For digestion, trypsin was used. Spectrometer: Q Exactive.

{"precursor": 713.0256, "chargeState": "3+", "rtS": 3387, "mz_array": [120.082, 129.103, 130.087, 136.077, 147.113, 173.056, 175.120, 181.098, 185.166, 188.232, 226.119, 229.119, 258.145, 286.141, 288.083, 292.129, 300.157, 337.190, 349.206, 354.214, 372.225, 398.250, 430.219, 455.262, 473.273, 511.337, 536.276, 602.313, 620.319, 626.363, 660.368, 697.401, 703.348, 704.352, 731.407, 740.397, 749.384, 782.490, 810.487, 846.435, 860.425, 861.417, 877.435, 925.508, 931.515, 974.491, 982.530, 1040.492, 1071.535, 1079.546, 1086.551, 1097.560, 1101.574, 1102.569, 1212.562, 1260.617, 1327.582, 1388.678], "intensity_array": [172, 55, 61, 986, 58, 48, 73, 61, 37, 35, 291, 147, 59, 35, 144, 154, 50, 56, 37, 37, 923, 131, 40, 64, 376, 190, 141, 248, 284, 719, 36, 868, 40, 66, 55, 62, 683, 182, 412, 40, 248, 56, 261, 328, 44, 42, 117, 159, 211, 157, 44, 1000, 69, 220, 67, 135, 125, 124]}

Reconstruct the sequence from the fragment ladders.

The neutral mass calculated from the precursor m/z 713.0256 and charge 3+ is 2136.055 Da.

The y series goes from the C-terminus, and its starting value is water plus a proton (19.018):
y1 147.113: +128.095 = K
y3 372.225: +225.112 = tentatively P + Q, order unknown
y4 473.273: +101.048 = T
y5 602.313: +129.040 = E
y6 749.384: +147.071 = F
y7 877.435: +128.051 = Q
y8 1040.492: +163.057 = Y
y 1327.582: +287.090 = residues left unassigned
End of the y ladder to MH+: 809.48 = residues left unassigned

b series, read from the N-terminus, beginning at a proton (1.007):
b 398.250: +397.243 = residues left unassigned
b 511.337: +113.087 = L/I
b 626.363: +115.026 = D
b 697.401: +71.038 = A
b 810.487: +113.086 = L/I
b 925.508: +115.021 = D
b 982.530: +57.022 = G
b 1097.560: +115.030 = D
b 1260.617: +163.057 = Y
b 1388.678: +128.061 = Q

Result: <gap 397.243>LDALDGDYQFET<gap 225.112>K, incomplete where a mass is shown. Any L could be I.

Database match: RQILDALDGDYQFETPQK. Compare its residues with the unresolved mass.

RQI accounts for the 397.243 gap (calc. 397.244).
PQ accounts for the 225.112 gap (calc. 225.111).
Calculated mass 2136.049 Da; observed 2136.055 Da.

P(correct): 99%
Annotation: 120.082: imm. F, 129.103: y1-H2O, 130.087: y1-NH3, 136.077: imm. Y, 147.113: y1, 173.056: internal DG, 226.119: internal PQ, 229.119: internal LD, 258.145: y2-NH3, 286.141: internal LDG, 288.083: internal DGD, 292.129: internal YQ, 300.157: internal LDA, 349.206: b6++, 354.214: y3-H2O, 372.225: y3, 398.250: b3, 430.219: y7-H2O++, 455.262: y4-H2O, 473.273: y4, 511.337: b4, 602.313: y5, 626.363: b5, 697.401: b6, 749.384: y6, 782.490: a7, 810.487: b7, 860.425: y7-NH3, 861.417: y15-H2O++, 877.435: y7, 925.508: b8, 982.530: b9, 1040.492: y8, 1079.546: b10-H2O, 1097.560: b10, 1212.562: y10, 1260.617: b11, 1327.582: y11, 1388.678: b12